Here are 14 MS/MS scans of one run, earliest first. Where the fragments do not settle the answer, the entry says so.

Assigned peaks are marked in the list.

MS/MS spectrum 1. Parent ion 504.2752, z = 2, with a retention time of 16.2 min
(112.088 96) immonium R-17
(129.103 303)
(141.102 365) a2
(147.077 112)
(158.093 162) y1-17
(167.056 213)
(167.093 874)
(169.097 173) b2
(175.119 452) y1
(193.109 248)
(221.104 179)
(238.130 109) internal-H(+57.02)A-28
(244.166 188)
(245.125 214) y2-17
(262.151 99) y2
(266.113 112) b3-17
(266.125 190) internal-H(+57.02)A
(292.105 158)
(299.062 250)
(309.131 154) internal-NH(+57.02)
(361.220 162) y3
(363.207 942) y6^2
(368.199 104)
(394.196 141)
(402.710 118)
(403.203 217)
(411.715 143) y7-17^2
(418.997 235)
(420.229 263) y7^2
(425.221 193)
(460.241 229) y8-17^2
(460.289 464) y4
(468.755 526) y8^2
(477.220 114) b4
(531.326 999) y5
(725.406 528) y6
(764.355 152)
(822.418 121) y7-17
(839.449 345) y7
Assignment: APNH(+57.02)AVVSR
Assignment confidence: good
Other candidates: none in contention
Error: +5.0 ppm; Backbone bonds with an ion: 8 of 8

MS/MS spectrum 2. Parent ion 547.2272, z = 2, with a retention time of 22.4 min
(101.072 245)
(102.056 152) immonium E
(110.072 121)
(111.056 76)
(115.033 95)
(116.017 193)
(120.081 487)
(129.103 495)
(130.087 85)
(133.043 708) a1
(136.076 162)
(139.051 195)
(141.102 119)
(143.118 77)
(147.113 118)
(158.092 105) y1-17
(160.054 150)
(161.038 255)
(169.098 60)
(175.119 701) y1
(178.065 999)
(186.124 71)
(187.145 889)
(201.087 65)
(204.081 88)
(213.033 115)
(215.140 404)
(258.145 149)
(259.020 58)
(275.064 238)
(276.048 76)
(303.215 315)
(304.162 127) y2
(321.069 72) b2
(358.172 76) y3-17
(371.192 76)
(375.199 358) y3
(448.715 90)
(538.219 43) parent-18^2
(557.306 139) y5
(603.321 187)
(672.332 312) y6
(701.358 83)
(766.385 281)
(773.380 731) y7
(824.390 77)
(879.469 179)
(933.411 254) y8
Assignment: C(+57.02)C(+57.02)TDS(-18.01)LAER
Assignment confidence: good
Other candidates: none in contention
Error: +6.4 ppm; Backbone bonds with an ion: 7 of 8; Source protein: Albumin (ALB, P35747); Protein's organism: Equus caballus

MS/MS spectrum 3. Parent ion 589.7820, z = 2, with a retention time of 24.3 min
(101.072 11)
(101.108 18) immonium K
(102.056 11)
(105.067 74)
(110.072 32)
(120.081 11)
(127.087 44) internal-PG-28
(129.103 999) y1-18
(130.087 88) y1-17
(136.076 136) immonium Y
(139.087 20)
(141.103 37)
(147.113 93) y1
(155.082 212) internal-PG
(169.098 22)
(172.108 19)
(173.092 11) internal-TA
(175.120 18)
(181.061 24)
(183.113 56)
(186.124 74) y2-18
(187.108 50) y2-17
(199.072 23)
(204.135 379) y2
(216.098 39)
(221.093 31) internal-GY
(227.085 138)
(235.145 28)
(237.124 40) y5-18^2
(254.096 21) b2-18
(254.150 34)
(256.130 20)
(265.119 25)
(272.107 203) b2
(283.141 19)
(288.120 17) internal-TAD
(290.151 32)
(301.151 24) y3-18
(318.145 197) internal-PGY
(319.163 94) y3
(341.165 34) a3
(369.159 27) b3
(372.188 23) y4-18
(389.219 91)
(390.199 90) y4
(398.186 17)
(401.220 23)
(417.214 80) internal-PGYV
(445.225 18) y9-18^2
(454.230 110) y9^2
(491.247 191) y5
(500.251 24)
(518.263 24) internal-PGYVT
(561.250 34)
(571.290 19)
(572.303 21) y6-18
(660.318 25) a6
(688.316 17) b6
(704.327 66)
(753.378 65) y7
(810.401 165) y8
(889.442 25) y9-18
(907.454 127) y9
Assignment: C(+39.99)KPGYVTADGK
Assignment confidence: fair
Other candidates: none in contention

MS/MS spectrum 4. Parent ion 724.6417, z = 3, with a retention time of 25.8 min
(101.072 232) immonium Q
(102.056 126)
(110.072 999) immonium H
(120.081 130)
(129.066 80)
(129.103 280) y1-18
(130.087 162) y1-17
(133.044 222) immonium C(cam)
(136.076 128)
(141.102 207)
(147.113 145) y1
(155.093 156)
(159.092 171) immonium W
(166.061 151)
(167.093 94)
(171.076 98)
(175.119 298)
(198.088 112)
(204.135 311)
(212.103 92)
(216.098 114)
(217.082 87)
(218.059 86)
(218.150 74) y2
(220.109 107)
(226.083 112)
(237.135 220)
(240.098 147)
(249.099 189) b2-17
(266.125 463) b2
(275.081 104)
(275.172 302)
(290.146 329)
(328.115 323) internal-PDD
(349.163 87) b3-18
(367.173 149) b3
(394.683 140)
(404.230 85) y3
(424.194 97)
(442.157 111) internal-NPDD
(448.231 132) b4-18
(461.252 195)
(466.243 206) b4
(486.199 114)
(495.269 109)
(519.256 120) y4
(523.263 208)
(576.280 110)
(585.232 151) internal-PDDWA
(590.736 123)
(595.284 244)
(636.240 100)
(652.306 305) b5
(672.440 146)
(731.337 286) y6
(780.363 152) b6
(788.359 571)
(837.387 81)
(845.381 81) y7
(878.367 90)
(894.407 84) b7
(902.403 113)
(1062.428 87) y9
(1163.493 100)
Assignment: HQTVE(+57.02)QNTDGC(+57.02)NPDDWAK
Assignment confidence: tentative
Other candidates: HQTVEQNTDGC(+57.02)NPDD(+57.02)WAK, speculative; HQTVEQNTDGC(+57.02)NPD(+57.02)DWAK, speculative
The peaks do not settle the modification site.

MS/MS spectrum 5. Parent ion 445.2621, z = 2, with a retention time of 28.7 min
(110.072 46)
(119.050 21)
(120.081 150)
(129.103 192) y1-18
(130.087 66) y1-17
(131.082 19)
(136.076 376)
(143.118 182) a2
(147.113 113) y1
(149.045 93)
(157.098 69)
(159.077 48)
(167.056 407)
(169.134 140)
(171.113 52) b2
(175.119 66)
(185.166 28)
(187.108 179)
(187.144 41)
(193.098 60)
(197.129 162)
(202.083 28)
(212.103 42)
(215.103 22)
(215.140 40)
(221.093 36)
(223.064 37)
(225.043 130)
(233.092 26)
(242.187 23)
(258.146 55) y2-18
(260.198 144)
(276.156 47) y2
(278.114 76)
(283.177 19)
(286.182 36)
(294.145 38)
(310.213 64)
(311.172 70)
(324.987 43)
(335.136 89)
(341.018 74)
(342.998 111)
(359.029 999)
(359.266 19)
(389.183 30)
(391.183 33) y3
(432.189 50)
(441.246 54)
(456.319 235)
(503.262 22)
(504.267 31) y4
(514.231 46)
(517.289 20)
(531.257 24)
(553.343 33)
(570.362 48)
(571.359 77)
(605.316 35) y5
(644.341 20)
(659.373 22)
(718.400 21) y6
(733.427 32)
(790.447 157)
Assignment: AVLTIDEK at M+1
Assignment confidence: good
Other candidates: none in contention
Backbone bonds with an ion: 6 of 7

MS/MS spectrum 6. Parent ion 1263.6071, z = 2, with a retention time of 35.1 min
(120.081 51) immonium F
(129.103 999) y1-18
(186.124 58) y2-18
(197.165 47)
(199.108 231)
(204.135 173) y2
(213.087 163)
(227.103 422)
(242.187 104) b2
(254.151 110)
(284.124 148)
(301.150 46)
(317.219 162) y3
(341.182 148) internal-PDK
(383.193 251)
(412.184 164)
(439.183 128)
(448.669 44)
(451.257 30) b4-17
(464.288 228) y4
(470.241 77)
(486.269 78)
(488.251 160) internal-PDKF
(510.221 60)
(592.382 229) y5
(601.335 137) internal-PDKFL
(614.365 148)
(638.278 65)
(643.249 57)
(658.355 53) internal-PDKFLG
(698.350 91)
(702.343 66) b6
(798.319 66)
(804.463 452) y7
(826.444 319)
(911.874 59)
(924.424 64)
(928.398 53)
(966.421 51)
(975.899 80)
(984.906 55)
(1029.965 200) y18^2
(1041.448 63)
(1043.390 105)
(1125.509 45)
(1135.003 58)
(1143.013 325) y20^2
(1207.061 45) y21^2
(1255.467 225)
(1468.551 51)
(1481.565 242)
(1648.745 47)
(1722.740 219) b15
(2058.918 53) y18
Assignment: LKPEPDAQC(+57.02)AAFQEDPDKFLGK with a sodium ion in place of a proton (+21.982 Da); the site is not settled
Assignment confidence: tentative
Other candidates: none in contention

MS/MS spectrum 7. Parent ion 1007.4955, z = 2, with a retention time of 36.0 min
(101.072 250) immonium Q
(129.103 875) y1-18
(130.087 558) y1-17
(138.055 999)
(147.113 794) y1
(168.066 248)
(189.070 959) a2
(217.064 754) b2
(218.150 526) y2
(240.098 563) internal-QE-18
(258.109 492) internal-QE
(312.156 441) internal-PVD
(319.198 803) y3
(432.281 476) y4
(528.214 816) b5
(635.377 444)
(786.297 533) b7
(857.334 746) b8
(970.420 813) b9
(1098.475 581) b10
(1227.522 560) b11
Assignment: M(+15.99)S(-18.01)PVDEEALQEQQVLTAK
Assignment confidence: fair
Other candidates: M(+15.99)SPVD(-18.01)EEALQEQQVLTAK, speculative
The peaks do not settle the modification site.

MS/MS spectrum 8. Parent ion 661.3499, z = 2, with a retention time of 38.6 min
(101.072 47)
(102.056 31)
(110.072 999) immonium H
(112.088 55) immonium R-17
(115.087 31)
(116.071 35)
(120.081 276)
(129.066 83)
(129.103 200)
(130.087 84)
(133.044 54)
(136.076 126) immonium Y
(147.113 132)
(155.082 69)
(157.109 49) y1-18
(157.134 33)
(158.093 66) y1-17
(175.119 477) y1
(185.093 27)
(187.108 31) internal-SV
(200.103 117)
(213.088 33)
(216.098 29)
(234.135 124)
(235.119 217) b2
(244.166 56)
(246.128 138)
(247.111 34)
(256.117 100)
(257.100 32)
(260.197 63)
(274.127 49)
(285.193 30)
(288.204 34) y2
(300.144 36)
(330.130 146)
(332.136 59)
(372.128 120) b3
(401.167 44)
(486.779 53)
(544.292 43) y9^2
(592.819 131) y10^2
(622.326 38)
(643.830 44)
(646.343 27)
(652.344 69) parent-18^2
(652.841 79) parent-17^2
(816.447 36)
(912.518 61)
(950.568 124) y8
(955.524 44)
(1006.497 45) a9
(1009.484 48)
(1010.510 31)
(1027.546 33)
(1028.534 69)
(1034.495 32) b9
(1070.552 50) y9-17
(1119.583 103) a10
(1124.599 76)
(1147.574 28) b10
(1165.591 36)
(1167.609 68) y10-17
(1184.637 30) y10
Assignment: HPDYSVSLLLR, carrying a sodium ion in place of a proton (+21.982 Da) at an undetermined site
Assignment confidence: good
Other candidates: none in contention
Source protein: Albumin (ALB, P35747); Protein's organism: Equus caballus

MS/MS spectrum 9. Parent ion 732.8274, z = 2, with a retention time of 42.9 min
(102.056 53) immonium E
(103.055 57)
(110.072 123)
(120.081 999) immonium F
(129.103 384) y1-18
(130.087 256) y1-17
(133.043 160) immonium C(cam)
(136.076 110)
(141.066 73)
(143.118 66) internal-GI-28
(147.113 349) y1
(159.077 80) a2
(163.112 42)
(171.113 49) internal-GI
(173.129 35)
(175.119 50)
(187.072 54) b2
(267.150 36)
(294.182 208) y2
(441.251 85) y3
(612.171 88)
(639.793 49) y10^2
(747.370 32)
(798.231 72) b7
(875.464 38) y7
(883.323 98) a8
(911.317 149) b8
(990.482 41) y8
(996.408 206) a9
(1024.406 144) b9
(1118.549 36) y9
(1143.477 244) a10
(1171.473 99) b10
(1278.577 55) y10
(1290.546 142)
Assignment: GEC(+57.02)QDEGILFFK with a sodium ion in place of a proton (+21.982 Da); the site is not settled
Assignment confidence: good
Other candidates: none in contention
Source protein: Hemopexin (HPX, F6X1I8); Protein's organism: Equus caballus

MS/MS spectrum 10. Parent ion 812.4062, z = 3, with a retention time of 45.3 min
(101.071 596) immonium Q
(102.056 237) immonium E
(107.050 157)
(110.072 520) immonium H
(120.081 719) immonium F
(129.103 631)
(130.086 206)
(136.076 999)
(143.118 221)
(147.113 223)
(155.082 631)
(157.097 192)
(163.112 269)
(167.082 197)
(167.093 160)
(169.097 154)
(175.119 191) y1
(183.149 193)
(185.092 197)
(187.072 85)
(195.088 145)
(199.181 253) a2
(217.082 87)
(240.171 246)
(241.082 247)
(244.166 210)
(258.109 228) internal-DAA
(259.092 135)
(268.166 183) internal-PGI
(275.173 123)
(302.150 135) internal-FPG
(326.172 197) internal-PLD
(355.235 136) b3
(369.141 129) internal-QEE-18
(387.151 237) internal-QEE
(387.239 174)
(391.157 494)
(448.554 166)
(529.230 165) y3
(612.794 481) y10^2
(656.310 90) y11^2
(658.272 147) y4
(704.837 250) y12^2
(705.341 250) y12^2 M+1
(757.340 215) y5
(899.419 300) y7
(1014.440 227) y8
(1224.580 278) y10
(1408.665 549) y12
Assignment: LLQEEFPGIPSPLDAAVEC(+57.02)H(+57.02)R
Assignment confidence: fair
Other candidates: none in contention

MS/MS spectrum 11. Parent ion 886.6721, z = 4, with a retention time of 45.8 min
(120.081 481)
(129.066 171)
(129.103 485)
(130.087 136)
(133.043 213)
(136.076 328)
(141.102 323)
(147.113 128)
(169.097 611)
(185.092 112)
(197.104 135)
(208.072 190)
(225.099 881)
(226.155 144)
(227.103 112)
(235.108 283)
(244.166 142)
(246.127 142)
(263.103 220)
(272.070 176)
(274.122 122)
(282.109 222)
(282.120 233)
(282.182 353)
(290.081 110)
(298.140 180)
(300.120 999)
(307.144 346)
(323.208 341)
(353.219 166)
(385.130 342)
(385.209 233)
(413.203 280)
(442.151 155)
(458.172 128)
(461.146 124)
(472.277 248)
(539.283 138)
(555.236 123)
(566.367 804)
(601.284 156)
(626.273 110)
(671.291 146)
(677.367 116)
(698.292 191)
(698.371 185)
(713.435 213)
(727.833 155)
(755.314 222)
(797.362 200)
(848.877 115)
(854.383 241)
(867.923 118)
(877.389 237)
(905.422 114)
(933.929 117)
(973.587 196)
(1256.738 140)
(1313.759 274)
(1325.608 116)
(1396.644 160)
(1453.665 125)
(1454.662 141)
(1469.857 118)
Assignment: unassigned

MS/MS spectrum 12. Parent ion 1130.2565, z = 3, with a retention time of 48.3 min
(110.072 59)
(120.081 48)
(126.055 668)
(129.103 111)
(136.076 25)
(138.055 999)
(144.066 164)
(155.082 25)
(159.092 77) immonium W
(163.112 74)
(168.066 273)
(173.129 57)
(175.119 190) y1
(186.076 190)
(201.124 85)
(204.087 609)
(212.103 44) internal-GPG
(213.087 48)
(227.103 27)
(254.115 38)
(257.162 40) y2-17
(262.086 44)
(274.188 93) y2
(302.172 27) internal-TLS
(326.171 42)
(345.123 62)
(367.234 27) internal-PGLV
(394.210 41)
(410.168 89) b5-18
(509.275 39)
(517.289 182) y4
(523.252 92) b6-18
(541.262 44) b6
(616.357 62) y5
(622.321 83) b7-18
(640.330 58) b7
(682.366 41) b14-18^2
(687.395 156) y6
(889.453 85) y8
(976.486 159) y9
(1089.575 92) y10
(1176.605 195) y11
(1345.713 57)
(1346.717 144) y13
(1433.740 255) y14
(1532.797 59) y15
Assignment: ESGPGLVKPSQTLSLTC(+57.02)TVSGLSLSSN(+0.98)AVGWVR
Assignment confidence: good
Other candidates: none in contention
Error: +3.9 ppm; Backbone bonds with an ion: 14 of 32; Source protein: Ig-like domain-containing protein (A0A3Q2HY39); Protein's organism: Equus caballus

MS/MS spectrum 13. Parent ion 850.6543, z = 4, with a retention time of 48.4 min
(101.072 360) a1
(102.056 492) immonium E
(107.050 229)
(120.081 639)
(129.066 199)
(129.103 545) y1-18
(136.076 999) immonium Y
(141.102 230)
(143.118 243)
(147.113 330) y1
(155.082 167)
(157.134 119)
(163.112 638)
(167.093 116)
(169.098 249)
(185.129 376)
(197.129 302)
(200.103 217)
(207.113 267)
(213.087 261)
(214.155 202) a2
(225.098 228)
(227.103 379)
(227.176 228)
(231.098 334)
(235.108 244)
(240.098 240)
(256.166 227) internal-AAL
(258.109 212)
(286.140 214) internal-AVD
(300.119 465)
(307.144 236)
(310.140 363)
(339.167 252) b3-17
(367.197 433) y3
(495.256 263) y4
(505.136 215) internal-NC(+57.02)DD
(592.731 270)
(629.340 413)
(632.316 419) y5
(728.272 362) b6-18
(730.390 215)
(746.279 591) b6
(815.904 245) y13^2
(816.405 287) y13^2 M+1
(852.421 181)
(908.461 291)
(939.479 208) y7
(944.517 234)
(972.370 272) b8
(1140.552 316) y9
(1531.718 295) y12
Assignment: QLNC(+57.02)DDPETEQAALLAVDYINSH(+57.02)IHQGYK
Assignment confidence: speculative
Other candidates: none in contention

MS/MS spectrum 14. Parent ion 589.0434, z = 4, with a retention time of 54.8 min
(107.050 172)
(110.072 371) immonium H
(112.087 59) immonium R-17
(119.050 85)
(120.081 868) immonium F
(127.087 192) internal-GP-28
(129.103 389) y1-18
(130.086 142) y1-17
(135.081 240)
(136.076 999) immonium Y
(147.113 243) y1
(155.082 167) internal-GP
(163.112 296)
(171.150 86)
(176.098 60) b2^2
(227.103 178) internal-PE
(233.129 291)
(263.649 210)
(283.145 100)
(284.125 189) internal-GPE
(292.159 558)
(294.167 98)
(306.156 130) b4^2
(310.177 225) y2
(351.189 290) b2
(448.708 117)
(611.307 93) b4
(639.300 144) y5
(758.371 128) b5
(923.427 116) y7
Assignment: (+57.02)-RHPYFYGPELLFHAEEYK
Assignment confidence: speculative
Other candidates: RH(+57.02)PYFYGPELLFHAEEYK, speculative
The peaks do not settle the modification site.

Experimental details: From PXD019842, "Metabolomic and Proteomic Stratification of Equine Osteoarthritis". Taxon: Equus caballus. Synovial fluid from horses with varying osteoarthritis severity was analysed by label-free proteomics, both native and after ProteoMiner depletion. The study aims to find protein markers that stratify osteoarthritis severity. The sample: material: synovial fluid; extract: native (no depletion). The digesting enzyme was trypsin. Acquisition instrument: Q Exactive.